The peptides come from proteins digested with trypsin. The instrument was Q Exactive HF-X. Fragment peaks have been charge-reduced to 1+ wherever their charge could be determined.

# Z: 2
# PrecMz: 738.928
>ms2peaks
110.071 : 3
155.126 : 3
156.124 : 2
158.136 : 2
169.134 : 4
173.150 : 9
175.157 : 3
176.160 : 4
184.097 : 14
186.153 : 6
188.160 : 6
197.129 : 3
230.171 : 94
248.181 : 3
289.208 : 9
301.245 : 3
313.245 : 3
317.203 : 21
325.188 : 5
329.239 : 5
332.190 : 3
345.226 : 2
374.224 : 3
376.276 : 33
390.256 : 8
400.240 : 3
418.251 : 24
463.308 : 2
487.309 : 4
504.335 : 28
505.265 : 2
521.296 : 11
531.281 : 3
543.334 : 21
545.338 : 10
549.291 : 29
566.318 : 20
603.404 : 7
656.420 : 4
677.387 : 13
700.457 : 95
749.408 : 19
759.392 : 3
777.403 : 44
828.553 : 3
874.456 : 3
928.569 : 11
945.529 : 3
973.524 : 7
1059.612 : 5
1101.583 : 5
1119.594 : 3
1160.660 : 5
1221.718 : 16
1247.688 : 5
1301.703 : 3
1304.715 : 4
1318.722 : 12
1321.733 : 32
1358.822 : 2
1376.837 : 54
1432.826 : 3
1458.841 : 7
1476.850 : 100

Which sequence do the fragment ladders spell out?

The precursor's neutral mass is 1475.841 Da, given m/z 738.928 and charge 2+.

y series, read from the C-terminus, beginning at water plus a proton (19.018):
y1 376.276: +357.258 = K(+229.16)
y2 504.335: +128.059 = Q
y3 603.404: +99.069 = V
y4 700.457: +97.053 = P
y 928.569: +228.112 = tentatively D + L/I, or E + V, or M + P, order unknown
y 1059.612: +131.043 = M
y 1160.660: +101.048 = T
The whole peptide (MH+) lies 316.19 above the last y ion, matching S with the terminal +229.16

From a start of one proton (1.007), the b ions read from the N-terminal end:
b1 317.203: +316.196 = S with the terminal +229.16
b2 418.251: +101.048 = T
b3 549.291: +131.040 = M
b 777.403: +228.112 = tentatively D + L/I, or E + V, or M + P, order unknown
b 874.456: +97.053 = P
b 973.524: +99.068 = V
b 1101.583: +128.059 = Q
Step from the final b ion to the whole peptide (MH+ - H2O): 357.26 = K(+229.16)

These singly charged ions give only part of the sequence: (+229.16)-STM[228.112]PVQK(+229.16).

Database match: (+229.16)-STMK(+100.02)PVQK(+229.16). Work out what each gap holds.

K(+100.02) weighs 228.111, for the gap of 228.112.
The whole peptide comes to 1475.842 Da, against 1475.841 measured.

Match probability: 0.90
Peak annotations:
ion	m/z
y1 +K(+229.16)	376.276
y2 +Q	504.335
y3 +V	603.404
y4 +P	700.457
y5 +K(+100.02)	928.569
y6 +M	1059.612
y7 +T	1160.660
b1 +(+229.16)-S	317.203
b2 +T	418.251
b3 +M	549.291
b4 +K(+100.02)	777.403
b5 +P	874.456
b6 +V	973.524
b7 +Q	1101.583
y2-NH3	487.309
b2-H2O	400.240
b3-H2O	531.281
b4-H2O	759.392
a1	289.208
a2	390.256
a3	521.296
a4	749.408
a6	945.529
p	1476.850
int PV-CO	169.134
int PV	197.129
int PVQ	325.188
tag ion	230.171